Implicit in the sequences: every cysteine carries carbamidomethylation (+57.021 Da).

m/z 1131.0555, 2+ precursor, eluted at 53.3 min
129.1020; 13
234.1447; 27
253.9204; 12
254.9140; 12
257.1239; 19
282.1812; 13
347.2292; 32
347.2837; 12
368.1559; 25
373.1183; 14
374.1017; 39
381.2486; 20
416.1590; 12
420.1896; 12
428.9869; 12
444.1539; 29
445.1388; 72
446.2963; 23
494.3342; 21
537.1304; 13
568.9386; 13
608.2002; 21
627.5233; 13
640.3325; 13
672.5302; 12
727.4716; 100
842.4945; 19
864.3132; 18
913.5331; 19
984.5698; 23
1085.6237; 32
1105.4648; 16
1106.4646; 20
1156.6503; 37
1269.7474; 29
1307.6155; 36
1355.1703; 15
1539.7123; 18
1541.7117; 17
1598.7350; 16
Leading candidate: EM(+15.99)NAYQQ(-17.03)QLATAADPALVISK, probability 0.20; EM(+15.99)N(-17.03)AYQQQLATAADPALVISK, probability 0.15; EM(+15.99)NAYQ(-17.03)QQLATAADPALVISK, probability 0.15; EM(+15.99)NAYQQQ(-17.03)LATAADPALVISK, probability 0.10
Same sequence; the site is what is uncertain.
Precursor neutral mass: 2260.096 Da
Marked peaks, assuming the first:
129.1020; 13 y1-H2O
234.1447; 27 y2
253.9204; 12 ?
254.9140; 12 ?
257.1239; 19 ?
282.1812; 13 PAL internal
347.2292; 32 y3
347.2837; 12 ?
368.1559; 25 QQ(-17.03)Q internal
373.1183; 14 b3-H2O
374.1017; 39 b3-NH3
381.2486; 20 PALV internal
416.1590; 12 ?
420.1896; 12 ?
428.9869; 12 ?
444.1539; 29 b4-H2O
445.1388; 72 b4-NH3
446.2963; 23 y4
494.3342; 21 PALVI internal
537.1304; 13 ?
568.9386; 13 ?
608.2002; 21 b5-NH3
627.5233; 13 ?
640.3325; 13 ?
672.5302; 12 ?
727.4716; 100 y7
842.4945; 19 y8
864.3132; 18 b7
913.5331; 19 y9
984.5698; 23 y10
1085.6237; 32 y11
1105.4648; 16 b9
1106.4646; 20 b9 isotope
1156.6503; 37 y12
1269.7474; 29 y13
1307.6155; 36 ?
1355.1703; 15 ?
1539.7123; 18 ?
1541.7117; 17 ?
1598.7350; 16 ?

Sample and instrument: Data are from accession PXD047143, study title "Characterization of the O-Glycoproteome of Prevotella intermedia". Sample origin: Prevotella intermedia ATCC 25611 = DSM 20706. Experimental condition: strain: ATCC 25611. The digesting enzyme was trypsin. For these measurements the instrument was Orbitrap Fusion Lumos.